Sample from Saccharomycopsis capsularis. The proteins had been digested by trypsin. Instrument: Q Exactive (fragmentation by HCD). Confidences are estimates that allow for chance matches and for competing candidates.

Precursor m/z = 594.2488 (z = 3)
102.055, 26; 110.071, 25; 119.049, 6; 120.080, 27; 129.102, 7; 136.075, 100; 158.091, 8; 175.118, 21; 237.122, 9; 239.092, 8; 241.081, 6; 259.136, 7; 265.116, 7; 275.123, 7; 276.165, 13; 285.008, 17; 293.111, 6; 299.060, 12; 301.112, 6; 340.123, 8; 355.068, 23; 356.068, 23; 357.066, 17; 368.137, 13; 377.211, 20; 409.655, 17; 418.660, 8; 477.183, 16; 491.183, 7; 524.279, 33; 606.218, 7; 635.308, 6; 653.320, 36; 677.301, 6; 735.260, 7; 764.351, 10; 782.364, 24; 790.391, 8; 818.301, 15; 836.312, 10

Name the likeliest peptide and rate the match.
SDHHEETYEEFTTR
Probability correct: 0.99
Not ruled out: none

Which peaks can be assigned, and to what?
mz,ion
175.12,y1+
276.17,y2+
377.21,y3+
524.28,y4+
653.32,y5+
782.36,y6+
340.12,b3+
477.18,b4+
239.09,b4++
606.22,b5+
735.26,b6+
368.14,b6++
836.31,b7+
418.66,b7++
158.09,y1-NH3+
259.14,y2-NH3+
635.31,y5-H2O+
764.35,y6-H2O+
818.30,b7-H2O+
409.66,b7-H2O++
491.18,b8-H2O++
237.12,internal TY-CO
265.12,internal TY
275.12,internal HH
293.11,internal YE
102.06,immonium E
110.07,immonium H
120.08,immonium F
136.08,immonium Y

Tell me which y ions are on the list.
y1, y2, y3, y4, y5 and y6.